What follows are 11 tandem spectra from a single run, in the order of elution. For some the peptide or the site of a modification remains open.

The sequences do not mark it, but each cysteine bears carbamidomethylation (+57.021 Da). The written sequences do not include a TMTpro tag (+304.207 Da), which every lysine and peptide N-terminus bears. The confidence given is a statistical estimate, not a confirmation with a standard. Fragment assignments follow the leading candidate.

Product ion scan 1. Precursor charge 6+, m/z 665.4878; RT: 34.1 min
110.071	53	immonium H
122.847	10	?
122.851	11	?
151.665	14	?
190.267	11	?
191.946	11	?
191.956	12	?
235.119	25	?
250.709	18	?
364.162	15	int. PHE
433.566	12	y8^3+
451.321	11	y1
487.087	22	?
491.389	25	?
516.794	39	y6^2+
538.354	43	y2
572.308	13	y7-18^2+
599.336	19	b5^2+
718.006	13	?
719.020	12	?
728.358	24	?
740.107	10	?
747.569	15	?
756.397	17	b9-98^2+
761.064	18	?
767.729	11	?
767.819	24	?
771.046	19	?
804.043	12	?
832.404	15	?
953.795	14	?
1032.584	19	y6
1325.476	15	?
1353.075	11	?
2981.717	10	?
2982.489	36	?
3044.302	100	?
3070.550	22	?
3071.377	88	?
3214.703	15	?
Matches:
* EKDTDSTGS(+79.97)PDRDGMQPSPHEPPYHSK [tentative]
* EKDTDS(+79.97)TGSPDRDGMQPSPHEPPYHSK [speculative]

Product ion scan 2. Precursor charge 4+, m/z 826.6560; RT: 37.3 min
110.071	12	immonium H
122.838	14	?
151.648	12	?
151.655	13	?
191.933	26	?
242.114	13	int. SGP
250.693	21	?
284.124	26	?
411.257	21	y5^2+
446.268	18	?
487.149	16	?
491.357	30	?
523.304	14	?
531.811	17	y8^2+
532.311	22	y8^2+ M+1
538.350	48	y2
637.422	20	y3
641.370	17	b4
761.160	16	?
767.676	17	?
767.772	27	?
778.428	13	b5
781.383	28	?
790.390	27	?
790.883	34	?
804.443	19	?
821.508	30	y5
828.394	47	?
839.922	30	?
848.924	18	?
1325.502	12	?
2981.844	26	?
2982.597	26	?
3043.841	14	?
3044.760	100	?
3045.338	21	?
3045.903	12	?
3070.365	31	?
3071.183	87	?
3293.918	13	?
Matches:
* GAHAHSGPTSAGSSSVPS(+79.97)PGQPGSPSVSK [speculative]
* GAHAHSGPTSAGSSS(+79.97)VPSPGQPGSPSVSK [speculative]
* GAHAHSGPTSAGSS(+79.97)SVPSPGQPGSPSVSK [speculative]
* GAHAHSGPTSAGS(+79.97)SSVPSPGQPGSPSVSK [speculative]

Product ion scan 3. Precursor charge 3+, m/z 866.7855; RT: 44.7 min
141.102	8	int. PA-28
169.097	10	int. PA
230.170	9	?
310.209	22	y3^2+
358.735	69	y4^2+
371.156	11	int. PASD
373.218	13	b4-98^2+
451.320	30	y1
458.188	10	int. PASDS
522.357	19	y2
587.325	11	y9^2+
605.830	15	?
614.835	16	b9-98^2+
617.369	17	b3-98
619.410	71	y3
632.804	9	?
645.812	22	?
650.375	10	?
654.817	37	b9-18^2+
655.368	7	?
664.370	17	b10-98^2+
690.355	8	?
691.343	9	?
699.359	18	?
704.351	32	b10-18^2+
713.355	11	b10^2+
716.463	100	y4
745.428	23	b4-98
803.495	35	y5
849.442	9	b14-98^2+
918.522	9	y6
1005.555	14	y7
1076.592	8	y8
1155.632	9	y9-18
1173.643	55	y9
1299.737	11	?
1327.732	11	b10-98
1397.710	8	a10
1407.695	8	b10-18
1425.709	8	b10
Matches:
* RSS(+79.97)QPSPTTVPASDSPPAK [tentative]
* RS(+79.97)SQPSPTTVPASDSPPAK [tentative]

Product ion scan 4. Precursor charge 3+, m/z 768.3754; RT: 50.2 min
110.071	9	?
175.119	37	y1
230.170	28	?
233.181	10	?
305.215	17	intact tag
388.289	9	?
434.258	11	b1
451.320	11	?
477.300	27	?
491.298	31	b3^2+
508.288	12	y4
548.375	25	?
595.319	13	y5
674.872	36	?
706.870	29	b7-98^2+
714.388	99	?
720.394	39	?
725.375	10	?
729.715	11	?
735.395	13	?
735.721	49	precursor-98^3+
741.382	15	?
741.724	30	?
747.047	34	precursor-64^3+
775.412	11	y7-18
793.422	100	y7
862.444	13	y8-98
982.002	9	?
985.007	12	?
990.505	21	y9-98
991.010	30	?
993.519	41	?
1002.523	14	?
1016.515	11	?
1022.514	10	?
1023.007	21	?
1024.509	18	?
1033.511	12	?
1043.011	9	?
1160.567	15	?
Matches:
* EKDM(+15.99)SQS(+79.97)PTSSFVR [firm]

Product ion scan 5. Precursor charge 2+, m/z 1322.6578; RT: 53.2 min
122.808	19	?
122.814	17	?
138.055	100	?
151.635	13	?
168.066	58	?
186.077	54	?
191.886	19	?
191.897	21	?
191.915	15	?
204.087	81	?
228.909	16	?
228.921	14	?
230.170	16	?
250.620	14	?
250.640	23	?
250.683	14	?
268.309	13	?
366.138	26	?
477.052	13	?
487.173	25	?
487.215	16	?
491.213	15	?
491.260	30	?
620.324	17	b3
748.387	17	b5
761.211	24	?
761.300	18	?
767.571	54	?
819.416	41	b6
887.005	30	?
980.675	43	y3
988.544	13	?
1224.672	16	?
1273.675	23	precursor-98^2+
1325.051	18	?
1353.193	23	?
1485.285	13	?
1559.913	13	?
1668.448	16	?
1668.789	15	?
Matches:
* AEDGAAPS(+79.97)PSSET(+79.97)PKK [tentative]
* AEDGAAPS(+79.97)PSS(+79.97)ETPKK [speculative]
* AEDGAAPSPSS(+79.97)ET(+79.97)PKK [speculative]
* AEDGAAPSPS(+79.97)SET(+79.97)PKK [speculative]

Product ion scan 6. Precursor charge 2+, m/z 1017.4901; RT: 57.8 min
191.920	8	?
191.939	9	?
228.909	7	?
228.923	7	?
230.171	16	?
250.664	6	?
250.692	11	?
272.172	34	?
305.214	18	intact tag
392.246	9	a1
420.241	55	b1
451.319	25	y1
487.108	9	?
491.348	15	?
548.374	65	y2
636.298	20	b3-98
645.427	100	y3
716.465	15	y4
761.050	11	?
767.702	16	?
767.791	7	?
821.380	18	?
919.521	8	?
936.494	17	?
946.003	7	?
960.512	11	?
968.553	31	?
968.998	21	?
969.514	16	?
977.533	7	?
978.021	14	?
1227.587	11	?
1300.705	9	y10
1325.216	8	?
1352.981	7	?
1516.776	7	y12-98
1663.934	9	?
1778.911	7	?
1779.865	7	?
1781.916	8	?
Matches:
* DM(+15.99)S(+79.97)PSEGDVAPPK [firm]

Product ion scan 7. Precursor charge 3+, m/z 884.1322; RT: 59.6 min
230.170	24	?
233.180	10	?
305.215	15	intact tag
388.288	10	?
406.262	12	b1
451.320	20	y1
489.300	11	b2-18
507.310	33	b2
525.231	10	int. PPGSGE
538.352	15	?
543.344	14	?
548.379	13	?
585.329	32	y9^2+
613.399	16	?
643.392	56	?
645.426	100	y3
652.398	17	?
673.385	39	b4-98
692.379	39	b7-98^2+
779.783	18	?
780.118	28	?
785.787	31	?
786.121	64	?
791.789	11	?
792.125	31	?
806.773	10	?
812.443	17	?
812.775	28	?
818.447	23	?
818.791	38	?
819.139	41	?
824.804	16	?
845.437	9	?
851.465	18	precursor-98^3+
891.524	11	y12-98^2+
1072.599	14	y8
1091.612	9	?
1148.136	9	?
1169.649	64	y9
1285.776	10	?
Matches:
* TTPS(+79.97)PKT(+79.97)PPGSGEPPK [firm]

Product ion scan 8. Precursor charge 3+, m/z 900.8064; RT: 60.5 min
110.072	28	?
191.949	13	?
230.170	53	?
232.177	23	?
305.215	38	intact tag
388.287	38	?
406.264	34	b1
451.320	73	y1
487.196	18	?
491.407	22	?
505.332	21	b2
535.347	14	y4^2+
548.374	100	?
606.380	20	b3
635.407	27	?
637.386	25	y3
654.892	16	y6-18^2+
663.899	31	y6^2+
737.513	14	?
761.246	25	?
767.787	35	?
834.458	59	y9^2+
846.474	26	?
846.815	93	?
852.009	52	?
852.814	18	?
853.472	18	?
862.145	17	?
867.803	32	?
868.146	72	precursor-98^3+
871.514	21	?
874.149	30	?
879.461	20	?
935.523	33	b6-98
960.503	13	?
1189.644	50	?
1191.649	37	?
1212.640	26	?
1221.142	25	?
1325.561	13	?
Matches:
* TVTM(+15.99)IS(+79.97)PEDEQKGEK [firm]

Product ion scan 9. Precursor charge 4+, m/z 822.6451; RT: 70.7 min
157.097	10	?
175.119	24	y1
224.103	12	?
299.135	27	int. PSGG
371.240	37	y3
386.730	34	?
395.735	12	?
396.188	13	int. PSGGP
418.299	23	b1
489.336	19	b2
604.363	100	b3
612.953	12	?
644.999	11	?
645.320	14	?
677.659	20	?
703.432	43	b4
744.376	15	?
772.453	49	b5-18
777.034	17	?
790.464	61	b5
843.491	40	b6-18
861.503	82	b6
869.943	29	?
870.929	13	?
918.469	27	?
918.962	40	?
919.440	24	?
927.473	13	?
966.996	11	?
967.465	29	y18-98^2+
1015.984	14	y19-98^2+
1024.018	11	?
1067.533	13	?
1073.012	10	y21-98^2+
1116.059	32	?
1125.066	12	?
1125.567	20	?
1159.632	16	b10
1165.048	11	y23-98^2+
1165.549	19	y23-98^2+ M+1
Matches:
* LADVSAPSGGPPPPHS(+79.97)PYSGPPSRGS(+79.97)PVR [tentative]
* LADVSAPSGGPPPPHSPYSGPPS(+79.97)RGS(+79.97)PVR [speculative]
* LADVSAPSGGPPPPHS(+79.97)PYSGPPS(+79.97)RGSPVR [speculative]
* LADVSAPSGGPPPPHS(+79.97)PYS(+79.97)GPPSRGSPVR [speculative]

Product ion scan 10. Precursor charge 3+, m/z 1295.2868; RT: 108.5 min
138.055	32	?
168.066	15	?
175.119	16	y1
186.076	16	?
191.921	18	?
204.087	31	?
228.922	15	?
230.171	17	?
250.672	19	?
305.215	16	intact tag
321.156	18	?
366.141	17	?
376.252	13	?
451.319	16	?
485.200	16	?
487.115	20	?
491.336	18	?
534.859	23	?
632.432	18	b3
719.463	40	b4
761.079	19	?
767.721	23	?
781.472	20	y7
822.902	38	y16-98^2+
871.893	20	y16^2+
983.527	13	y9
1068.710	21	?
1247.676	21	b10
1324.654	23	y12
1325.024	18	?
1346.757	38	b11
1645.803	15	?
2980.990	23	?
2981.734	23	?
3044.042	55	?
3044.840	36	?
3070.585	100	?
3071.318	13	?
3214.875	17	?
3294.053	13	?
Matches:
* TLLSPGGSTEVPGNSQPTNPPGS(+79.97)PEDSDLATALHR [good]

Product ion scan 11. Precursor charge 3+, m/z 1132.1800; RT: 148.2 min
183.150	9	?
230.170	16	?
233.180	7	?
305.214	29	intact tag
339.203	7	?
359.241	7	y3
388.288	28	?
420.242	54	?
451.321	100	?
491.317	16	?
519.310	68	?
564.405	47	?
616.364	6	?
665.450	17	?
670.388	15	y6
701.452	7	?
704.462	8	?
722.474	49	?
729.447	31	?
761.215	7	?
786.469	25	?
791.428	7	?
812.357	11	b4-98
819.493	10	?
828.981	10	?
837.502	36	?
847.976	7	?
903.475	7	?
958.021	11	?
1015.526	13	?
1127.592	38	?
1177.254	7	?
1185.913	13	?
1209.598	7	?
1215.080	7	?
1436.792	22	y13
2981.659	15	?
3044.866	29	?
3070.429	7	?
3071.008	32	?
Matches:
* CYDS(+79.97)PPSS(+79.97)PEM(+15.99)NIPSLNNQLPVDAIR [tentative]
* CYDS(+79.97)PPS(+79.97)SPEM(+15.99)NIPSLNNQLPVDAIR [speculative]

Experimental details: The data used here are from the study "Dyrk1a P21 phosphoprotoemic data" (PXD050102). Source organism: Mus musculus. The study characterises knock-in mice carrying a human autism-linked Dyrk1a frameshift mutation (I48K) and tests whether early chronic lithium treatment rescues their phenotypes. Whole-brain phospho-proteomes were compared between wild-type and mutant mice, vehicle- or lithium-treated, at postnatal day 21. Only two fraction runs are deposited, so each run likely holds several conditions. Experimental condition: material: whole brain; time: postnatal day 21; extract: phosphopeptide immunoaffinity enrichment. Proteins were digested with trypsin. Fragmentation was carried out by HCD, with Orbitrap Fusion as the instrument.